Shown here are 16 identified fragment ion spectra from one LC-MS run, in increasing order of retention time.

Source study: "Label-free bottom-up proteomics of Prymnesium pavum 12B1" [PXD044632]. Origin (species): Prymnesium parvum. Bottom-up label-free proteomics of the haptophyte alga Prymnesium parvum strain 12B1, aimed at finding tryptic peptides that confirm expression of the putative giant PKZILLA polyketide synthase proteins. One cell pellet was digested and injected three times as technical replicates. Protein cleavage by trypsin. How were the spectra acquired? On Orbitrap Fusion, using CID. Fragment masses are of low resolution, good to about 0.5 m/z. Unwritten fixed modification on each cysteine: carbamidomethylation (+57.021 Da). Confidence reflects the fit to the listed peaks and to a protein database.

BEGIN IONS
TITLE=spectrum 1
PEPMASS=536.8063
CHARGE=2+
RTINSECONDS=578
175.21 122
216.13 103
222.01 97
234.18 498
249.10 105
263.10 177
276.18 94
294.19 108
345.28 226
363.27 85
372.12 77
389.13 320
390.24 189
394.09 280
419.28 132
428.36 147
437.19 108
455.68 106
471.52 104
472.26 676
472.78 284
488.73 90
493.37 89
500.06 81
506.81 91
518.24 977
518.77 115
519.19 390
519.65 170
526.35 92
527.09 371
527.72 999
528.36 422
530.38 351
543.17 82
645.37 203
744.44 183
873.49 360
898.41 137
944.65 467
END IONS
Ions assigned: y1 +R (175.21) | y4 +LNK (530.38) | y5 +D (645.37) | y6 +V (744.44) | y7 +E (873.49) | y7 2+ (437.19) | y8 +A (944.65) | y8 2+ (472.78) | b4 (428.36) | b5 +D (543.17) | b8 +LNK (898.41) | b5-NH3 (526.35) | prec-H2O 2+ (527.72)
Call: KAEVDLNKR, 0.99
PTMs: none; Chemical formula: C45H81N15O15; Protein match: 40S ribosomal protein S18 (AB1Y20_019930, A0AB34JVX1); Stretches of unproven order: L6-K8

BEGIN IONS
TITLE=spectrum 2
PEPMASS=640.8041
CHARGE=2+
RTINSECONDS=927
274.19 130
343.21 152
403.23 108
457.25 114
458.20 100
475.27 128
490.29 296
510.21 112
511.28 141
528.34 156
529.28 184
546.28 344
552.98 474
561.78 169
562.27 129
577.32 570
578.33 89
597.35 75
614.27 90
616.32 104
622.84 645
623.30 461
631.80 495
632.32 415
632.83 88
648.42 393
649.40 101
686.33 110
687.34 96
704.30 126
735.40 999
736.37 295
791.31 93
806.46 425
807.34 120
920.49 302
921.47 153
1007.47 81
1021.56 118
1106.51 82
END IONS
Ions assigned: y2 +VR (274.19) | y3 +E (403.23) | y4 +S (490.29) | y5 +S (577.32) | y6 +A (648.42) | y7 +S (735.40) | y8 +A (806.46) | y9 +N (920.49) | y10 +T (1021.56) | y10 2+ (511.28) | y11 2+ +T (561.78) | b5 (475.27) | b6 +A (546.28) | b8 +SA (704.30) | b9 +S (791.31) | b11 +SE (1007.47) | b12 +V (1106.51) | y11-H2O 2+ (552.98) | b4-H2O (343.21) | b5-H2O (457.25) | b6-H2O (528.34) | b6-NH3 (529.28) | b7-NH3 (616.32) | b8-H2O (686.33) | prec-H2O 2+ (631.80) | y5 isotope (578.33) | y6 isotope (649.40) | y7 isotope (736.37) | y8 isotope (807.34) | y9 isotope (921.47)
Call: ASTTNASASSEVR, 0.99
PTMs: none; Chemical formula: C49H85N17O23; Protein match: Eukaryotic translation initiation factor 3 subunit A (AB1Y20_015703, A0AB34JZA6); Stretches of unproven order: A1-S2

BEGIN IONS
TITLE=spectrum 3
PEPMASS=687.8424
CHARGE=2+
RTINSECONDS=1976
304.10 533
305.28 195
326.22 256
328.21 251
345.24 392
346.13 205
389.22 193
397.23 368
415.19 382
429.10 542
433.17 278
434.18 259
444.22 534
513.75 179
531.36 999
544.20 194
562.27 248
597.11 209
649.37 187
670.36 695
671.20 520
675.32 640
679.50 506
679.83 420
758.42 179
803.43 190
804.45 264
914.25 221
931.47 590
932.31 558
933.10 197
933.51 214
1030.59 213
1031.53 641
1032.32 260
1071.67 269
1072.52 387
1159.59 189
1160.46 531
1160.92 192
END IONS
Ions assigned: y2 +ER (304.10) | y3 +E (433.17) | y4 +E (562.27) | y5 +L (675.32) | y6 +Q (803.43) | y7 +Q (931.47) | y8 +V (1030.59) | y9 +E (1159.59) | b3 +SKE (345.24) | b4 +V (444.22) | b9 (1071.67) | y3-H2O (415.19) | y4-H2O (544.20) | b3-NH3 (328.21) | prec-NH3 2+ (679.83)
Call: SKEVQQLEEER, 0.99
PTMs: none; Chemical formula: C56H95N17O23; Protein match: EF-hand domain-containing protein (AB1Y20_006046, A0AB34J3R9); Stretches of unproven order: S1-K2, E10-R11

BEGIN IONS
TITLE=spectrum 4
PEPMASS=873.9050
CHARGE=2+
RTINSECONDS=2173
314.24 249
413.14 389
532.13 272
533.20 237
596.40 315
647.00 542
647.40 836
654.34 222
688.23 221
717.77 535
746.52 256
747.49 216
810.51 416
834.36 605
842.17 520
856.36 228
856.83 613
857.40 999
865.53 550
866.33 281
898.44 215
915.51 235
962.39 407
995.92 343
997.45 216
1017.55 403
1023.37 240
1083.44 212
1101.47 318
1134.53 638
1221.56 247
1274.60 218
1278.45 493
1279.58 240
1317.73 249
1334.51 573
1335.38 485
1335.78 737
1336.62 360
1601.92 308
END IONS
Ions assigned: y4 (532.13) | y5 +D (647.40) | y6 +V (746.52) | y8 +ES (962.39) | y13 (1334.51) | y14 2+ +V (717.77) | b3 +IAE (314.24) | b4 +V (413.14) | b12-NH3 (1083.44) | y13 isotope (1335.38)
Call: IAEVGGSGNESVDEQQK, 0.90
PTMs: none; Chemical formula: C70H115N21O31; Protein match: RRM domain-containing protein (AB1Y20_003733, A0AB34J7E3); Stretches of unproven order: I1-E3, G5-N9, E10-S11, E14-K17

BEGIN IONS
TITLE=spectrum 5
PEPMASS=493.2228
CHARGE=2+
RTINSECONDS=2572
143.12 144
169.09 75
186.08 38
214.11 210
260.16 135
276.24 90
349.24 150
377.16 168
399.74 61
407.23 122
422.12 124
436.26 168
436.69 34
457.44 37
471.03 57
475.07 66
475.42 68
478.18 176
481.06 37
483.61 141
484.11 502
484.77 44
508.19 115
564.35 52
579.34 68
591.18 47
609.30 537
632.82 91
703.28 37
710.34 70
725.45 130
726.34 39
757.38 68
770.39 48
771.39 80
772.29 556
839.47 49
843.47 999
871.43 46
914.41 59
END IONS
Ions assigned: y2 +EK (276.24) | y3 +M (407.23) | y4 +A (478.18) | y5 +M (609.30) | y6 +Y (772.29) | y7 +A (843.47) | y7 2+ (422.12) | y8 +A (914.41) | b2 +AA (143.12) | b3 +A (214.11) | b4 +Y (377.16) | b5 +M (508.19) | b6 +A (579.34) | b7 +M (710.34) | b8 +E (839.47) | y5-H2O (591.18) | a3 (186.08) | a4 (349.24) | prec-H2O 2+ (484.11)
Call: AAAYMAMEK, 0.99
PTMs: none; Chemical formula: C42H68N10O13S2; Protein match: Uncharacterized protein (AB1Y20_005325, A0AB34J5M3); Stretches of unproven order: none

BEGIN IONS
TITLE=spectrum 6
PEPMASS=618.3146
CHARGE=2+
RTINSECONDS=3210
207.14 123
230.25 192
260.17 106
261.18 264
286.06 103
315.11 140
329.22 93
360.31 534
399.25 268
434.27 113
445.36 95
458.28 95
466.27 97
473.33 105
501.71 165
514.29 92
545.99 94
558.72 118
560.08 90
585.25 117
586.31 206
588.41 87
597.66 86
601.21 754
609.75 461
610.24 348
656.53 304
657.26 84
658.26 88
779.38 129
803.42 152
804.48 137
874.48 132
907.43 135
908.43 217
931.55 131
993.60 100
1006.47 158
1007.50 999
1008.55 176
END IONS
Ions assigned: y4 (514.29) | y7 +EYT (907.43) | y8 +V (1006.47) | b2 +TK (230.25) | b3 +V (329.22) | b4 +E (458.28) | b8-H2O (908.43) | prec-H2O 2+ (609.75) | prec-NH3 2+ (610.24)
Call: TKVEYTFGYK, 0.90
PTMs: none; Chemical formula: C59H86N12O17; Stretches of unproven order: T1-K2, Y5-T6, F7-K10

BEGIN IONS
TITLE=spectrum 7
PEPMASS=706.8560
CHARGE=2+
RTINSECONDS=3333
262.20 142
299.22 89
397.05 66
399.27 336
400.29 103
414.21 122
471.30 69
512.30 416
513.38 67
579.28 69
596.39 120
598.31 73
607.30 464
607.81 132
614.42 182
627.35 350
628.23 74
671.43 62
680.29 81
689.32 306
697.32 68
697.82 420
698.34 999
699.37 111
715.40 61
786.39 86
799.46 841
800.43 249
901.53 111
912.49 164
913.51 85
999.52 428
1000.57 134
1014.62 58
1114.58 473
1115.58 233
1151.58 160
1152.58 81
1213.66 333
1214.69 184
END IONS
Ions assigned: y2 +SR (262.20) | y3 +H (399.27) | y4 +L (512.30) | y5 +D (627.35) | y6 +A (698.34) | y7 +T (799.46) | y8 +L (912.49) | y9 +S (999.52) | y10 +D (1114.58) | y11 +V (1213.66) | y11 2+ (607.30) | y12 2+ +Q (671.43) | b3 +AQV (299.22) | b4 +D (414.21) | b6 +SL (614.42) | b7 +T (715.40) | b8 +A (786.39) | b9 +D (901.53) | b10 +L (1014.62) | b11 +H (1151.58) | y6-H2O (680.29) | y11-H2O 2+ (598.31) | b4-NH3 (397.05) | b6-H2O (596.39) | b7-H2O (697.32) | prec-H2O 2+ (697.82) | y3 isotope (400.29) | y4 isotope (513.38) | y5 isotope (628.23) | y6 isotope (699.37) | y7 isotope (800.43) | y8 isotope (913.51) | y9 isotope (1000.57) | y10 isotope (1115.58) | b11 isotope (1152.58) | y11 isotope (1214.69)
Call: AQVDSLTADLHSR, 0.99
PTMs: none; Chemical formula: C58H97N19O22; Protein match: Citrate synthase (AB1Y20_017497, A0AB34JKF2); Stretches of unproven order: S12-R13

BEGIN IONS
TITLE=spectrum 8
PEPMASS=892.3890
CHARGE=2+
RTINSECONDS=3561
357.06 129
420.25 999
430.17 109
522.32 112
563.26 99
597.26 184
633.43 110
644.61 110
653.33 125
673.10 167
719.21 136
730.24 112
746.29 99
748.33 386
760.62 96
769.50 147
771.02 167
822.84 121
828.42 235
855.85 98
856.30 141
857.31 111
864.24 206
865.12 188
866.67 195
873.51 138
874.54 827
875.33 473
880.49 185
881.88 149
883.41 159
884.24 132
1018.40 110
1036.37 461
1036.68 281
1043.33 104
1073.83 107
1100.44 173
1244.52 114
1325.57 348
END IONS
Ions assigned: y4 (522.32) | y9 (1036.37) | y12 +SSD (1325.57) | b6 (633.43) | b7 +D (748.33) | y9-H2O (1018.40) | y14-H2O 2+ (769.50) | b7-H2O (730.24) | b10-H2O (1043.33) | b12-H2O (1244.52) | prec-H2O 2+ (883.41)
Call: VEVMSSDPSESNPYSR, 0.90
PTMs: none; Chemical formula: C73H114N20O30S; Protein match: Ubiquitin-like modifier-activating enzyme 5 (AB1Y20_004122, A0AB34J9L0); Stretches of unproven order: V1-M4, P8-N12, P13-R16

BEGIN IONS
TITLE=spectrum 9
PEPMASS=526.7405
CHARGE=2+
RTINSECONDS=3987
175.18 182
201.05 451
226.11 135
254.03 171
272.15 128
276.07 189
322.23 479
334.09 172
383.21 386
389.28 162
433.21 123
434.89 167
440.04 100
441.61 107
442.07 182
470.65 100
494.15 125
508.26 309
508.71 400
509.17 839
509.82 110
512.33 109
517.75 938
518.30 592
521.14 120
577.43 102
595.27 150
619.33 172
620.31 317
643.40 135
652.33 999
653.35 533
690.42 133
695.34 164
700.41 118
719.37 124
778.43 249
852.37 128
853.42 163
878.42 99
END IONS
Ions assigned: y1 +R (175.18) | y2 +F (322.23) | y3 +W (508.26) | y4 +S (595.27) | y5 +G (652.33) | y7 +AE (852.37) | b2 +EA (201.05) | b3 +A (272.15) | b8 (878.42) | b3-H2O (254.03) | b4-H2O (383.21) | prec-H2O 2+ (517.75) | y5 isotope (653.35)
Call: EAAEGSWFR, 0.99
PTMs: none; Chemical formula: C47H65N13O15; Protein match: MIR domain-containing protein (AB1Y20_006454, A0AB34IY65); Stretches of unproven order: E1-A2

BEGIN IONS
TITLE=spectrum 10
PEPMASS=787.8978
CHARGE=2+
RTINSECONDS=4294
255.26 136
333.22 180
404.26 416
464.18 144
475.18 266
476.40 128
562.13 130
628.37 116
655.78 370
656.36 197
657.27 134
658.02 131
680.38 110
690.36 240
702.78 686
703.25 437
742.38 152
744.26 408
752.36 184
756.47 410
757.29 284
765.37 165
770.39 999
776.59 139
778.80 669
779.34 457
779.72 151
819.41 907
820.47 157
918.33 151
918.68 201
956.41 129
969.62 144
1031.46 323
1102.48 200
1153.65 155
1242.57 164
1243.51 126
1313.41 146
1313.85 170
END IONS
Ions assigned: y3 +ASR (333.22) | y4 +A (404.26) | y5 +A (475.18) | y6 +S (562.13) | y7 +Q (690.36) | y8 +E (819.41) | y9 +V (918.68) | y10 +L (1031.46) | y11 +A (1102.48) | b8 (756.47) | b13 (1242.57) | b14 +A (1313.85) | b12-H2O (1153.65) | prec-H2O 2+ (778.80) | y8 isotope (820.47) | b13 isotope (1243.51)
Call: MAAAQALVEQSAAASR, 0.99
PTMs: none; Chemical formula: C64H111N21O23S; Protein match: Uncharacterized protein (AB1Y20_006950, A0AB34J362); Stretches of unproven order: M1-Q5, S15-R16

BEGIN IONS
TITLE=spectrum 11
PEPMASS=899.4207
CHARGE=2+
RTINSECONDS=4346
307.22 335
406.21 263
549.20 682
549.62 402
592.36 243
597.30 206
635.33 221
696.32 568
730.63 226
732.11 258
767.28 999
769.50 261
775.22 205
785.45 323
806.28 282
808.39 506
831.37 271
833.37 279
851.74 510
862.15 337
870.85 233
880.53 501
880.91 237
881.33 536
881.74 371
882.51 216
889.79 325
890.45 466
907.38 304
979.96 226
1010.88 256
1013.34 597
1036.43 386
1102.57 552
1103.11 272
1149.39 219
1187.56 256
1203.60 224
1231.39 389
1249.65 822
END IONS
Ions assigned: y5 (549.20) | y6 +M(ox) (696.32) | y7 +A (767.28) | y8 +L (880.53) | b6 (730.63) | b7 +T (831.37) | b10 +SLA (1102.57) | b11 +M(ox) (1249.65) | prec-H2O 2+ (890.45)
Call: LVEQEMTSLAM(ox)PTM(ox)GK, 0.90
PTMs: oxidation on M11 and oxidation on M14; Chemical formula: C74H128N18O27S3; Protein match: methylmalonate-semialdehyde dehydrogenase (CoA acylating) (AB1Y20_006034, A0AB34J4L3); Stretches of unproven order: L1-M6, P12-K16

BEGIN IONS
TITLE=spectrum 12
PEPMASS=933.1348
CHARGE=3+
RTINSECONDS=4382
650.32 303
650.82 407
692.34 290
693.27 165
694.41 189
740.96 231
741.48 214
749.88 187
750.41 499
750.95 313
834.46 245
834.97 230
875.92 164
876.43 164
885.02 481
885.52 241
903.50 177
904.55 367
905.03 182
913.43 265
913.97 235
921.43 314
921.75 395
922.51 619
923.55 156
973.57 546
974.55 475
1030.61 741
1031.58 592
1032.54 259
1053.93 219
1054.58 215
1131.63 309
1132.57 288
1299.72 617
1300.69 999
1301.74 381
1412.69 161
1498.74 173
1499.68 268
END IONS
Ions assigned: y6 (692.34) | y8 +AI (876.43) | y9 +P (973.57) | y10 +G (1030.61) | y11 +T (1131.63) | y13 +PA (1299.72) | y13 2+ (650.82) | b8 (921.43) | b13 (1498.74) | b17 2+ (913.43) | b20 2+ +PAI (1053.93) | b8-H2O (903.50) | b13-H2O 2+ (740.96) | y6 isotope (693.27) | y10 isotope (1031.58)
Call: IFLHHSSVPYTESPATGPAITESEVK, 0.90
PTMs: none; Chemical formula: C126H193N31O41; Protein match: Uncharacterized protein (AB1Y20_011375, A0AB34IPZ0); Stretches of unproven order: I1-V8, P9-S13, P14-A15, A19-I20, T21-K26

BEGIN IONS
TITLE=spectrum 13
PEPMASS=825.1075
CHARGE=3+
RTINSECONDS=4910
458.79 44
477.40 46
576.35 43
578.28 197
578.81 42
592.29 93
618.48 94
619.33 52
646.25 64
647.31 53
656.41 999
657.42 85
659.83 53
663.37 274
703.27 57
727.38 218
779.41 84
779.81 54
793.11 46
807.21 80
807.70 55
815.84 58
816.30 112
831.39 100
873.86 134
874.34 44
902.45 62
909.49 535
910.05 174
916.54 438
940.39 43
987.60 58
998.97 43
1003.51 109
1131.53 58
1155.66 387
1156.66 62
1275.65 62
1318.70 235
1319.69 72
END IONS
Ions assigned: y5 (477.40) | y6 +V (576.35) | y10 (916.54) | y10 2+ (458.79) | y11 +A (987.60) | y13 +PA (1155.66) | y13 2+ (578.28) | y20 2+ (873.86) | y21 2+ +A (909.49) | b6 (656.41) | b7 +A (727.38) | b14 (1318.70) | b14 2+ (659.83) | b17 2+ +PAA (779.41) | b6 isotope (657.42) | y13 isotope (1156.66) | b14 isotope (1319.69)
Call: FVPQAIAPSPPAAAPAAPATAVGASSR, 0.90
PTMs: none; Chemical formula: C111H177N31O33; Protein match: Uncharacterized protein (AB1Y20_013445, A0AB34IFG7); Stretches of unproven order: F1-I6, P8-A14, P15-A16, P18-A21, G23-R27

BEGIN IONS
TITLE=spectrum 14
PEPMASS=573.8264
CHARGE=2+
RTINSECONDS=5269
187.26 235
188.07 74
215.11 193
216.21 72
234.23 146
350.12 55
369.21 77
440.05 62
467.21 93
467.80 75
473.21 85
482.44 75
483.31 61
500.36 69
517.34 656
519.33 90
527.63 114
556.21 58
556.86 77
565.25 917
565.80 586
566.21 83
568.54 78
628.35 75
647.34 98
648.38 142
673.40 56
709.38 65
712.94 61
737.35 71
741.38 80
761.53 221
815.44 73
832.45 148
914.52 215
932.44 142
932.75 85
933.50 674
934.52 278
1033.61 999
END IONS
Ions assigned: y2 +SK (234.23) | y4 +WV (519.33) | y5 +Q (647.34) | y8 +TAL (932.44) | y8 2+ (467.21) | b2 +TL (215.11) | b5 +TAL (500.36) | b6 +Q (628.35) | y8-H2O (914.52) | b4-H2O (369.21) | b5-H2O (482.44) | a2 (187.26) | prec-H2O 2+ (565.25) | prec-NH3 2+ (565.80)
Call: TLTALQWVSK, 0.90
PTMs: none; Chemical formula: C53H87N13O15; Protein match: Uncharacterized protein (AB1Y20_006499, A0AB34IXM1); Stretches of unproven order: T1-L2, T3-L5, W7-V8, S9-K10

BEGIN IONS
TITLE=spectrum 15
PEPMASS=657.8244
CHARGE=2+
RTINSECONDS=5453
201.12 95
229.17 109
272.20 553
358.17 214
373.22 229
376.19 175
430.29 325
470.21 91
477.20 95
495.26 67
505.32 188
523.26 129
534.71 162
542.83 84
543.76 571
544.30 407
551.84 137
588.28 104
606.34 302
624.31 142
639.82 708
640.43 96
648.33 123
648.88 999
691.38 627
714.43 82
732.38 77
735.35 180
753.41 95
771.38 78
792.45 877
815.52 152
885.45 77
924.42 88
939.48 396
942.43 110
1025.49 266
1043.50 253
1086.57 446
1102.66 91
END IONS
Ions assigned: y2 +PR (272.20) | y3 +T (373.22) | y4 +G (430.29) | y5 +N (544.30) | y6 +F (691.38) | y7 +T (792.45) | y8 +F (939.48) | y8 2+ (470.21) | y9 +F (1086.57) | y9 2+ (543.76) | b2 +EV (229.17) | b3 +F (376.19) | b4 +F (523.26) | b5 +T (624.31) | b6 +F (771.38) | b7 +N (885.45) | b8 +G (942.43) | b9 +T (1043.50) | b3-H2O (358.17) | b4-H2O (505.32) | b5-H2O (606.34) | b6-H2O (753.41) | b8-H2O (924.42) | b9-H2O (1025.49) | a2 (201.12) | a4 (495.26) | prec-H2O 2+ (648.88)
Call: EVFFTFNGTPR, 0.99
PTMs: none; Chemical formula: C62H87N15O17; Protein match: Pyruvate carboxylase (AB1Y20_000691, A0AB34K658); Stretches of unproven order: E1-V2, P10-R11

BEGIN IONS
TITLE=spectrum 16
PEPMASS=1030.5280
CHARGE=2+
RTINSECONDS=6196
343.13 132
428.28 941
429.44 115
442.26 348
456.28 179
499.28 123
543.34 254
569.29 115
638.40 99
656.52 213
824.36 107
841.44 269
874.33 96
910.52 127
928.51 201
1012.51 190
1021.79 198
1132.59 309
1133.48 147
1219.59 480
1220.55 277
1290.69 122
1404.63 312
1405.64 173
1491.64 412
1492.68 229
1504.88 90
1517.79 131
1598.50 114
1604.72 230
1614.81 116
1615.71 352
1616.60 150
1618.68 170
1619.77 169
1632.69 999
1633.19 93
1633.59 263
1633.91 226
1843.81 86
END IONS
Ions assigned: y4 (442.26) | y5 +T (543.34) | y6 +L (656.52) | y13 (1504.88) | y14 +Q (1632.69) | b4 (428.28) | b12 (1404.63) | b13 +L (1517.79) | b14 +T (1618.68) | y6-H2O (638.40) | y14-H2O (1614.81) | y14-NH3 (1615.71) | prec-H2O 2+ (1021.79) | b4 isotope (429.44) | b12 isotope (1405.64) | y14-NH3 isotope (1616.60) | b14 isotope (1619.77)
Call: GALWQSYNEQQVLTPLGR, 0.90
PTMs: none; Chemical formula: C92H142N26O28; Protein match: Serine/threonine-protein phosphatase PGAM5, mitochondrial (AB1Y20_008885, A0AB34IRS3); Stretches of unproven order: G1-W4, S6-V12, P15-R18